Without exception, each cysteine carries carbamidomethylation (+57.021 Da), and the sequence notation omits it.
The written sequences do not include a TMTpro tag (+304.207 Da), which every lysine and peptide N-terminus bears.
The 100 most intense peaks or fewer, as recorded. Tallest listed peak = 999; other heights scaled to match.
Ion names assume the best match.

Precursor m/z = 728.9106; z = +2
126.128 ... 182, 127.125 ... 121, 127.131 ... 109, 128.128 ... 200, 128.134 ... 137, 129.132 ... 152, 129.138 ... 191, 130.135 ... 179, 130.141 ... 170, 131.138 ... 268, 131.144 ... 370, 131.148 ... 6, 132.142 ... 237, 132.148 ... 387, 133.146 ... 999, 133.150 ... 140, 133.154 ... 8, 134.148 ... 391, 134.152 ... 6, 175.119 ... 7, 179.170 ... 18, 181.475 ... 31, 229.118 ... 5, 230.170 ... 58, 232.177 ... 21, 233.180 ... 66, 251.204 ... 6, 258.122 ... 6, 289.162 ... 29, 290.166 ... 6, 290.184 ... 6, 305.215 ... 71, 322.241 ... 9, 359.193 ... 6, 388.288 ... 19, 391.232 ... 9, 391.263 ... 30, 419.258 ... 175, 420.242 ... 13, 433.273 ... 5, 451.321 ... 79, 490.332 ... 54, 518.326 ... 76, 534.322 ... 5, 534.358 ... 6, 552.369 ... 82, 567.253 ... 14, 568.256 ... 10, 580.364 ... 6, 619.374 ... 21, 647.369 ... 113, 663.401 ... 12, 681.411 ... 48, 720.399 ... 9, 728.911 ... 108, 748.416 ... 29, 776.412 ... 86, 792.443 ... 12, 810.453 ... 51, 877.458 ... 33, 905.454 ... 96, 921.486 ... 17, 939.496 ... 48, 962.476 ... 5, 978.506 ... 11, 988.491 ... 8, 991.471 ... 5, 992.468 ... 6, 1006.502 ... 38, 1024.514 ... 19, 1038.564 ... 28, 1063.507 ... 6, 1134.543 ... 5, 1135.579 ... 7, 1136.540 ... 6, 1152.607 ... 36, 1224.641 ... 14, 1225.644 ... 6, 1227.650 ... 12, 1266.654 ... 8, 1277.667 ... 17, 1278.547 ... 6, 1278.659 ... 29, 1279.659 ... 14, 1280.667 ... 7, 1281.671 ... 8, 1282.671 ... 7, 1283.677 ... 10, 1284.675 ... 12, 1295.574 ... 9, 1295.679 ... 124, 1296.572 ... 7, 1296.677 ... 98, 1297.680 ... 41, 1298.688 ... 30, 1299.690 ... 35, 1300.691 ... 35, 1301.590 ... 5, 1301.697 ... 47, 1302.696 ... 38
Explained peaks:
- 451.321: y1 +K
- 552.369: y2 +T
- 681.411: y3 +E
- 810.453: y4 +E
- 939.496: y5 +E
- 1038.564: y6 +V
- 419.258: b1 +N
- 518.326: b2 +V
- 647.369: b3 +E
- 776.412: b4 +E
- 905.454: b5 +E
- 1006.502: b6 +T
- 534.358: y2-18
- 663.401: y3-18
- 792.443: y4-18
- 921.486: y5-18
- 988.491: b6-18
- 391.263: a1
- 490.332: a2
- 619.374: a3
- 748.416: a4
- 877.458: a5
- 978.506: a6
- 720.399: prec-17^2
- 728.911: prec^2
- 229.118: int VE
- 305.215: whole tag
- 126.128: reporter
- 127.125: reporter
- 127.131: reporter
- 128.128: reporter
- 128.134: reporter
- 129.132: reporter
- 129.138: reporter
- 130.135: reporter
- 130.141: reporter
- 131.138: reporter
- 131.144: reporter
- 131.148: reporter
- 132.142: reporter
- 132.148: reporter
- 133.146: reporter
- 133.150: reporter
- 133.154: reporter
- 134.148: reporter
- 134.152: reporter
Top hit: NVEEETK, 99%
Formula: C50[13C]14H107N11[15N]4O22
Error: +0.0 ppm
Matched intensity: 84%
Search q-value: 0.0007

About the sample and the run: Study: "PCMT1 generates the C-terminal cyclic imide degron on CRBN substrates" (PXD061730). The study's record names Homo sapiens and Mus musculus. Conditions of this sample: run type: fraction series; material: hippocampus; tmt channels: wild type and Crbn knockout mice (4 each); fraction: 4. Digested with trypsin. Spectra from Orbitrap Eclipse, fragmentation method HCD.